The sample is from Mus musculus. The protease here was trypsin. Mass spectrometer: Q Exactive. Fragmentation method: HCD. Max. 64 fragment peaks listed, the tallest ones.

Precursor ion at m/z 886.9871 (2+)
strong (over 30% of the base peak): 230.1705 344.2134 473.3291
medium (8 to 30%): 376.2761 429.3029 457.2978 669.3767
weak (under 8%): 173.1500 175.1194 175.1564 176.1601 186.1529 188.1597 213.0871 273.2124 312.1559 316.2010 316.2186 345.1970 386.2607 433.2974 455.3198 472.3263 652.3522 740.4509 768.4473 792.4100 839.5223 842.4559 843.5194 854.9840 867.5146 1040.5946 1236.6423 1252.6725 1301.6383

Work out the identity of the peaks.
- 213.0871: internal PD
- 230.1705: tag ion
- 312.1559: internal PDV
- 316.2186: a1
- 344.2134: b1
- 376.2761: y1
- 429.3029: a2
- 455.3198: y2-H2O
- 457.2978: b2
- 473.3291: y2
- 652.3522: b4-NH3
- 669.3767: b4
- 740.4509: a5
- 768.4473: b5
- 839.5223: a6
- 842.4559: y6-CH4SO
- 854.9840: prec-CH4SO++
- 867.5146: b6
- 1040.5946: y8-CH4SO
- 1236.6423: b10-CH4SO
- 1252.6725: y10-CH4SO

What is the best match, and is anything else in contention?
[TMT6plex]-NLPDVVM[Oxidation]NGDPK[TMT6plex] (prob. 99%)